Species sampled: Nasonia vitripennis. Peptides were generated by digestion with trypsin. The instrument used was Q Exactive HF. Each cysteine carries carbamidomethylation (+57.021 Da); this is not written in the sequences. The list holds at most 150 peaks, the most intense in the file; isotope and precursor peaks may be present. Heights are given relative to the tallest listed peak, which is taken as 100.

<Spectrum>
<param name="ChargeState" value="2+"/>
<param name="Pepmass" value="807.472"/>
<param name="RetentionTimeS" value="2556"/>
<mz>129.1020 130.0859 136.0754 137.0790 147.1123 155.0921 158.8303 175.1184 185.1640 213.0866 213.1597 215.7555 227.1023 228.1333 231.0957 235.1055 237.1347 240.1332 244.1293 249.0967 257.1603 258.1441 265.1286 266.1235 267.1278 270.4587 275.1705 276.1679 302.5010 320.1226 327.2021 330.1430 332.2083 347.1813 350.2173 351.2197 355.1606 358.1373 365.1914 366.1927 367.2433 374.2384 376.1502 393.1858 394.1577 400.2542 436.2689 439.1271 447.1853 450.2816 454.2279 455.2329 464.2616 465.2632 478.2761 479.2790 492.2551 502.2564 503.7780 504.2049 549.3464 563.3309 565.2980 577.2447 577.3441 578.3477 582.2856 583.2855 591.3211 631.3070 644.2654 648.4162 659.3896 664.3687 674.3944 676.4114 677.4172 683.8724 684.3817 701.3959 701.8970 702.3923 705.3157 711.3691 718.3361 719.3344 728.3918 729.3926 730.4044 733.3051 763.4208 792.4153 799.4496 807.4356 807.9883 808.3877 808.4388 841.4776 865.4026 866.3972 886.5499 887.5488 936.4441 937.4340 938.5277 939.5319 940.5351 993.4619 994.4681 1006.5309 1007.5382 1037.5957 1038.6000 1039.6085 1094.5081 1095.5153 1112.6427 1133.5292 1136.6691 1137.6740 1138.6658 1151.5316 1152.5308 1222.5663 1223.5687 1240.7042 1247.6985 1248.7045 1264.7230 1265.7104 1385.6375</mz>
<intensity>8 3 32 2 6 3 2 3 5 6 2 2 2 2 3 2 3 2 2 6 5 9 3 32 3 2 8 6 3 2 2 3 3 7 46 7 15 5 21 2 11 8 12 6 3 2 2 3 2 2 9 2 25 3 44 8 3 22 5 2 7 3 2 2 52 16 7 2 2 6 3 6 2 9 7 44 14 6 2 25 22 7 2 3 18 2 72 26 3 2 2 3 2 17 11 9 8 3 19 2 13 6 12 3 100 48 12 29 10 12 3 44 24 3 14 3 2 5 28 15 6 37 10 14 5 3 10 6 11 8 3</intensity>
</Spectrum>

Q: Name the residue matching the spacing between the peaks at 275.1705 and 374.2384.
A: The gap equals 99.0679 and corresponds to valine (V), which has a residue mass of 99.0684.

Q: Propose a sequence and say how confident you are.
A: IVHQVVPIPEQVQK
Chance of being right: 99%

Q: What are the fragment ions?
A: 129.1020 -> y1-H2O, 130.0859 -> y1-NH3, 147.1123 -> y1, 185.1640 -> a2, 213.1597 -> b2, 227.1023 -> internal-PE, 228.1333 -> internal-QV, 237.1347 -> internal-VH, 257.1603 -> y2-H2O, 258.1441 -> y2-NH3, 266.1235 -> internal-HQ, 267.1278 -> internal-HQ 13C, 275.1705 -> y2, 327.2021 -> internal-QVV, 332.2083 -> b3-H2O, 350.2173 -> b3, 351.2197 -> b3 13C, 355.1606 -> internal-PEQ, 365.1914 -> internal-VHQ, 366.1927 -> internal-VHQ 13C, 374.2384 -> y3, 450.2816 -> a4, 454.2279 -> internal-PEQV, 455.2329 -> internal-PEQV 13C, 464.2616 -> internal-VHQV, 465.2632 -> internal-VHQV 13C, 478.2761 -> b4, 479.2790 -> b4 13C, 549.3464 -> a5, 565.2980 -> internal-PIPEQ, 577.3441 -> b5, 578.3477 -> b5 13C, 582.2856 -> internal-PEQVQ, 583.2855 -> internal-PEQVQ 13C, 648.4162 -> a6, 659.3896 -> b6-NH3, 664.3687 -> internal-PIPEQV, 676.4114 -> b6, 677.4172 -> b6 13C, 701.3959 -> y12^2, 701.8970 -> y12^2 13C, 702.3923 -> y12^2 13C2, 711.3691 -> y6-NH3, 728.3918 -> y6, 729.3926 -> y6 13C, 841.4776 -> y7, 886.5499 -> b8, 887.5488 -> b8 13C, 938.5277 -> y8, 939.5319 -> y8 13C, 940.5351 -> y8 13C2, 1037.5957 -> y9, 1038.6000 -> y9 13C, 1039.6085 -> y9 13C2, 1112.6427 -> b10, 1136.6691 -> y10, 1137.6740 -> y10 13C, 1240.7042 -> b11, 1247.6985 -> y11-NH3, 1248.7045 -> y11-NH3 13C, 1264.7230 -> y11
Likely interfering peptide: ETYAGTGAFSEPETR/2 at m/z 808.37, with 175.1184 -> y1, 231.0957 -> b2, 276.1679 -> y2, 394.1577 -> b3, 631.3070 -> y5, 718.3361 -> y6, 865.4026 -> y7, 936.4441 -> y8, 993.4619 -> y9, 1094.5081 -> y10, 1151.5316 -> y11, 1222.5663 -> y12, 1385.6375 -> y13